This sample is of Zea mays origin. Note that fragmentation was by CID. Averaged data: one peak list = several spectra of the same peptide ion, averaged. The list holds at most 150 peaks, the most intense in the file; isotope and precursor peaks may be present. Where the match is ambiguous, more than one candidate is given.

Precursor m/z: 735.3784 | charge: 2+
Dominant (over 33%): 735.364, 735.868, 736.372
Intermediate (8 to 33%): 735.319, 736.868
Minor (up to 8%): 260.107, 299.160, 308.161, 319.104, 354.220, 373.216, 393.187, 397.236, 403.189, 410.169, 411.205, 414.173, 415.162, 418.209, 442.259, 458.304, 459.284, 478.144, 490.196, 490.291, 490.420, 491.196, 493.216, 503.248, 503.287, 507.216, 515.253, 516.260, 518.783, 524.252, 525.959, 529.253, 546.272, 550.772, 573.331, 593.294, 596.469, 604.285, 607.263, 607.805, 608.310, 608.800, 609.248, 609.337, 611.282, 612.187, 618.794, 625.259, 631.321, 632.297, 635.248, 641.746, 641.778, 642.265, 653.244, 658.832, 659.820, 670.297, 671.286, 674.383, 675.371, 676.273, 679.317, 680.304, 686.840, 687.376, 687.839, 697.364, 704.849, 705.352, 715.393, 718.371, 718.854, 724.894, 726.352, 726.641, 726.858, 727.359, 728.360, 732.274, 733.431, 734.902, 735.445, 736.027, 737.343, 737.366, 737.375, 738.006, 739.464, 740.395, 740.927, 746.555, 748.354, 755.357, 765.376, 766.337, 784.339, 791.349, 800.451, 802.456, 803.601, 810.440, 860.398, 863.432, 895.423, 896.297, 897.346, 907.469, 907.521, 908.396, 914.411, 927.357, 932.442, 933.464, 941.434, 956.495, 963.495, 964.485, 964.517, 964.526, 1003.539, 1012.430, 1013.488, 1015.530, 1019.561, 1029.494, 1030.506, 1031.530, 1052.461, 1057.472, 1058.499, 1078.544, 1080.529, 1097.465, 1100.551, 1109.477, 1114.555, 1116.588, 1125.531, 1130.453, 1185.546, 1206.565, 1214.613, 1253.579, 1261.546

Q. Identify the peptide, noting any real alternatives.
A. {"PGTHNYLNDLVAR": "99%"}

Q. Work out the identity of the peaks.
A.
b(4) 393.187
int GTHN 410.169
int HNY 415.162
y(4) 458.304
b(5)-17 490.196
b(5)-17 13C 491.196
b(5) 507.216
y(5) 573.331
b(11)-17^2 604.285
y(10)^2 607.805
y(10)^2 13C 608.310
b(6)-17 653.244
b(6) 670.297
y(12)^2 686.840
y(6) 687.376
precursor-18^2 726.352
precursor-17^2 726.858
precursor-17^2 13C 727.359
precursor^2 735.364
precursor^2 13C 735.868
precursor^2 13C2 736.372
precursor^2 13C3 736.868
b(7)-18 765.376
b(7)-17 766.337
y(7) 800.451
y(8) 963.495
y(8) 13C 964.485
b(9) 1012.430
b(10) 1125.531
b(11)-18 1206.565
y(10) 1214.613

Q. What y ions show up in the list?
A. y4, y5, y6, y7, y8, y10 and y12.

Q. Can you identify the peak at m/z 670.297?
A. The ion b(6) accounts for m/z 670.297: the first 6 residues (PGTHNY), charge 1+.

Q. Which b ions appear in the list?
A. b4, b5, b6, b9 and b10.